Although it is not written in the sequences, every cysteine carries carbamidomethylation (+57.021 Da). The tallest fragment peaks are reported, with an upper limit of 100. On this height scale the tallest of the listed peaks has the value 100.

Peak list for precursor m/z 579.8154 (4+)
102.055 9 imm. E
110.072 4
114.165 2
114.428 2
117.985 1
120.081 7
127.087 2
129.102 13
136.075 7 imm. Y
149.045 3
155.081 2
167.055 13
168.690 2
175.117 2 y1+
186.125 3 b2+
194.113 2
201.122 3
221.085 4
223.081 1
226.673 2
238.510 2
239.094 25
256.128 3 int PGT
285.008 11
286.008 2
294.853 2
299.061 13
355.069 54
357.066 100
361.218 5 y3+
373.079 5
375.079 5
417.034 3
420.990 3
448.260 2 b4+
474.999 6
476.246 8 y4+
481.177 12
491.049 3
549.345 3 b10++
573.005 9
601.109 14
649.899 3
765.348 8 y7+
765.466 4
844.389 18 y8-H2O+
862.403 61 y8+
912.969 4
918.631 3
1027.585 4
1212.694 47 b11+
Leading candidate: GKYVPRAILVDLEPGTMDSVR
Reliability: good
Modified residues: none | Formula: C102H170N28O31S | Calculated monoisotopic mass: 2315.2308 Da | Bonds covered: 9 of 20 | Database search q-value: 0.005 | Precursor neutral mass: 2315.232 Da | Order not shown by the fragments: G1-K2, Y3-V4, P5-V10, L12-E13, G15-M17, S19-V20

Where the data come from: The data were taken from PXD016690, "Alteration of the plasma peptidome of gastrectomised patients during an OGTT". Sample origin: Homo sapiens. Sample details: material: blood plasma; extract: acetonitrile precipitation and HLB solid-phase extraction (peptides). Protease treatment was omitted before the peptides were measured. Measurements were performed with Q Exactive as the instrument.